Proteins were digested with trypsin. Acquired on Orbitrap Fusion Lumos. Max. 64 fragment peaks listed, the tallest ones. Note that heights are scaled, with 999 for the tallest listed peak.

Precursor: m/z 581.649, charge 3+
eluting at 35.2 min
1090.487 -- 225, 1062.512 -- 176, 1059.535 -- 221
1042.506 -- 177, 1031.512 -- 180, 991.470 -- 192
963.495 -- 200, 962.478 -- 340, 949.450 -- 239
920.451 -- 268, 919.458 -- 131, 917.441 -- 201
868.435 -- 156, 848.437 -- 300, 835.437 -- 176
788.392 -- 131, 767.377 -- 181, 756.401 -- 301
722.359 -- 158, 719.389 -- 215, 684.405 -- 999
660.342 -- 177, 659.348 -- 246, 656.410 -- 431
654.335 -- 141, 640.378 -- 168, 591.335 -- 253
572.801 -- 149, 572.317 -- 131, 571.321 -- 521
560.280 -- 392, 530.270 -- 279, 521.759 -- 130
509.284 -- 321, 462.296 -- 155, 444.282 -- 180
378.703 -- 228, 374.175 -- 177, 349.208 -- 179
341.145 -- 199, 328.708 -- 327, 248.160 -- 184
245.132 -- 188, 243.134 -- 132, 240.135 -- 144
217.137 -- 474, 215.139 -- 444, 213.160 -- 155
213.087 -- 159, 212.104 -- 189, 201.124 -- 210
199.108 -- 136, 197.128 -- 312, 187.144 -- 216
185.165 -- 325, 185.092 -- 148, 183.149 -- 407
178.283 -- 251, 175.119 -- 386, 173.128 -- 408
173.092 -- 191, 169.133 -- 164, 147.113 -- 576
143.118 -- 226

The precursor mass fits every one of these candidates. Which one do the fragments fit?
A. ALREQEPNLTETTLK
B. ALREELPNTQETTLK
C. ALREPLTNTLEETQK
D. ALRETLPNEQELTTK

The answer is D.

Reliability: high, 99%
Peak annotations:
147.113	y(1)
248.160	y(2)
349.208	y(3)
462.296	y(4)
591.335	y(5)
719.389	y(6)
848.437	y(7)
962.478	y(8)
1059.535	y(9)
530.270	y(9)++
571.321	b(5)
684.405	b(6)
444.282	y(4)-H2O
1042.506	y(9)-NH3
521.759	y(9)-NH3++
656.410	a(6)
341.145	int. PNE